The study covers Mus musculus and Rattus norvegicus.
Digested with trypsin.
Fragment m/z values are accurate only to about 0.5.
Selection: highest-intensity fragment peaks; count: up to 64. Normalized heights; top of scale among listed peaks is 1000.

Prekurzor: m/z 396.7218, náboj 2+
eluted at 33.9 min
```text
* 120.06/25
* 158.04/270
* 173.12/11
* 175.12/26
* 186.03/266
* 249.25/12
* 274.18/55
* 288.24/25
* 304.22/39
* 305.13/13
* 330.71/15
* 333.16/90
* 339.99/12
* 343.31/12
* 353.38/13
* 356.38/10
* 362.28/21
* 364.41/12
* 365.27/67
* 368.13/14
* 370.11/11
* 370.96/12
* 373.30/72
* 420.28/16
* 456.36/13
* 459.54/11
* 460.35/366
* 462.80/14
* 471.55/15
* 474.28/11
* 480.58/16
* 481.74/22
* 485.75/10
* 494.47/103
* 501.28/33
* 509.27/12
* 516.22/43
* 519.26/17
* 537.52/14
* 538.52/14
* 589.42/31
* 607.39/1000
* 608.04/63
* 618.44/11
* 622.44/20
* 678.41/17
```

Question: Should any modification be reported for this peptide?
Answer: Yes. The peptide carries the following: carbamidomethylation on the N-terminus.

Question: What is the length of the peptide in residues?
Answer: 7 residues long.

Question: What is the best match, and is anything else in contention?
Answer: [+57.0215]-GAFSVVR
Confidence in the match: 85%

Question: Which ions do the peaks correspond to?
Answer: y1 = 175.12, y2 = 274.18, y3 = 373.30, y4 = 460.35, y5 = 607.39, y5²⁺ = 304.22, b2 = 186.03, b3 = 333.16, y5-H2O = 589.42, b5-H2O = 501.28, a2 or y1-NH3 = 158.04, immonium F = 120.06

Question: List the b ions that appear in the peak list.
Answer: b2 and b3.

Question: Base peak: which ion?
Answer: m/z 607.39 is due to y5, that is, the last 5 residues (FSVVR), charge 1+.